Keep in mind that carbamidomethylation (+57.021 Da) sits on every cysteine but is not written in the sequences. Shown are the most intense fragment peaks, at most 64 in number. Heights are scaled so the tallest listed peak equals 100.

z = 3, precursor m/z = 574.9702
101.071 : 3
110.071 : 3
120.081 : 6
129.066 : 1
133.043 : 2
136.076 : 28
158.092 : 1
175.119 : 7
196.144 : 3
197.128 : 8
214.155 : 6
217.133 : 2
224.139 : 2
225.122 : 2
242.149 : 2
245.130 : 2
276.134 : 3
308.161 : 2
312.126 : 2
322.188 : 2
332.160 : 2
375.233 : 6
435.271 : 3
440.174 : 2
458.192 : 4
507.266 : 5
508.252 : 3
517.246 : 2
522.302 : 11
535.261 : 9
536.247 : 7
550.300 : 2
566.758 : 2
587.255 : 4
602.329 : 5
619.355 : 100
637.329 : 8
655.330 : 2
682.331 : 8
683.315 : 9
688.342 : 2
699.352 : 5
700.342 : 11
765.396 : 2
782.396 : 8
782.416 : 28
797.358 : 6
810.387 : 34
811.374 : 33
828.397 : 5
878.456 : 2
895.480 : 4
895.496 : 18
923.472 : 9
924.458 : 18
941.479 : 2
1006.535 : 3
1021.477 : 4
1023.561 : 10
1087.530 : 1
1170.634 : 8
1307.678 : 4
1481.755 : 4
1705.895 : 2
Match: QLSSHFQIYPFSLR
Estimated confidence: confident, 99%
Modified residues: none | Molecular formula: C81H119N21O21 | Theoretical neutral mass: 1721.8889 Da | Precursor mass error: -0.1 ppm | Cleavages seen: 10 of 13 | Neutral mass: 1721.889 Da | Order taken from the database: Q1-L2, S12-L13
Peak assignments:
101.071 : 3 [a1+]
110.071 : 3 [Imm-H]
120.081 : 6 [Imm-F]
129.066 : 1 [unknown]
133.043 : 2 [unknown]
136.076 : 28 [Imm-Y]
158.092 : 1 [y1-NH3+]
175.119 : 7 [y1+]
196.144 : 3 [unknown]
197.128 : 8 [unknown]
214.155 : 6 [a2+]
217.133 : 2 [internal-PF-CO]
224.139 : 2 [b2-H2O+]
225.122 : 2 [b2-NH3+]
242.149 : 2 [b2+]
245.130 : 2 [internal-PF]
276.134 : 3 [internal-FQ]
308.161 : 2 [unknown]
312.126 : 2 [unknown]
322.188 : 2 [unknown]
332.160 : 2 [internal-PFS]
375.233 : 6 [y3+]
435.271 : 3 [unknown]
440.174 : 2 [unknown]
458.192 : 4 [unknown]
507.266 : 5 [unknown]
508.252 : 3 [unknown]
517.246 : 2 [unknown]
522.302 : 11 [y4+]
535.261 : 9 [b5-H2O+]
536.247 : 7 [b5-NH3+]
550.300 : 2 [unknown]
566.758 : 2 [unknown]
587.255 : 4 [unknown]
602.329 : 5 [y5-NH3+]
619.355 : 100 [y5+]
637.329 : 8 [unknown]
655.330 : 2 [unknown]
682.331 : 8 [b6-H2O+]
683.315 : 9 [b6-NH3+]
688.342 : 2 [unknown]
699.352 : 5 [unknown]
700.342 : 11 [b6+]
765.396 : 2 [y6-NH3+]
782.396 : 8 [unknown]
782.416 : 28 [y6+]
797.358 : 6 [unknown]
810.387 : 34 [b7-H2O+]
811.374 : 33 [b7-NH3+]
828.397 : 5 [b7+]
878.456 : 2 [unknown]
895.480 : 4 [unknown]
895.496 : 18 [y7+]
923.472 : 9 [b8-H2O+]
924.458 : 18 [b8-NH3+]
941.479 : 2 [b8+]
1006.535 : 3 [y8-NH3+]
1021.477 : 4 [unknown]
1023.561 : 10 [y8+]
1087.530 : 1 [b9-NH3+]
1170.634 : 8 [y9+]
1307.678 : 4 [y10+]
1481.755 : 4 [y12+]
1705.895 : 2 [unknown]

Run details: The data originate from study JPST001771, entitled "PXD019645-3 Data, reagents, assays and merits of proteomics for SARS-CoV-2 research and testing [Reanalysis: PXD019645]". Experimental condition: material: cells. Enzyme: trypsin. Instrument: Orbitrap Fusion Lumos.